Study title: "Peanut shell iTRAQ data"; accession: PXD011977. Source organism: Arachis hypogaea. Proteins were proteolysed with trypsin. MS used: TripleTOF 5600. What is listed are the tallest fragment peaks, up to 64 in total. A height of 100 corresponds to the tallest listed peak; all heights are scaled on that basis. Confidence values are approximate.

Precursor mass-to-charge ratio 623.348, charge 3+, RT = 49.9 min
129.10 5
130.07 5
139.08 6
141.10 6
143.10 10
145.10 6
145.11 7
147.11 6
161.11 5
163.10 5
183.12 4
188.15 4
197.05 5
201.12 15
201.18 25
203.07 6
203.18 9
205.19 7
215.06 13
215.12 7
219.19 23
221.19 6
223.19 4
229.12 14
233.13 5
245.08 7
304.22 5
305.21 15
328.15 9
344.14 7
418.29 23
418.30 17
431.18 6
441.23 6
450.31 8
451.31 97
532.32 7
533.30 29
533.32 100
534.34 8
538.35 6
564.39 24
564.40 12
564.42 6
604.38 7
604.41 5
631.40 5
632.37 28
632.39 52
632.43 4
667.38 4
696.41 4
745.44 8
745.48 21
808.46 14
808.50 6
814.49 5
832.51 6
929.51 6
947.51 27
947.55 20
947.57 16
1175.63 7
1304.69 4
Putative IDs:
#1 [iTRAQ8plex]-LDVLSDLDEIK[iTRAQ8plex] (confident)
PTMs: an iTRAQ 8-plex tag on the N-terminus and an iTRAQ 8-plex tag on K11
Theoretical neutral mass: 1867.0764 Da
Backbone bonds with an ion: 10 of 10
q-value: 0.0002
Protein's organism: Arachis hypogaea
Neutral mass: 1867.022 Da
Marked peaks: 451.31: y(1) +K[iTRAQ8plex], 564.40: y(2) +I, 808.46: y(4) +DE, 418.30: b(1) +[iTRAQ8plex]-L, 533.32: b(2) +D, 632.39: b(3) +V, 745.48: b(4) +L, 832.51: b(5) +S, 947.55: b(6) +D, 1175.63: b(8) +LD, 1304.69: b(9) +E, 814.49: b(5)-18, 929.51: b(6)-18, 604.41: a(3), 183.12: int LS-18, 201.12: int LS, 203.07: int SD, 229.12: int DL, 245.08: int DE, 344.14: int DLD, 431.18: int SDLD, 305.21: tag ion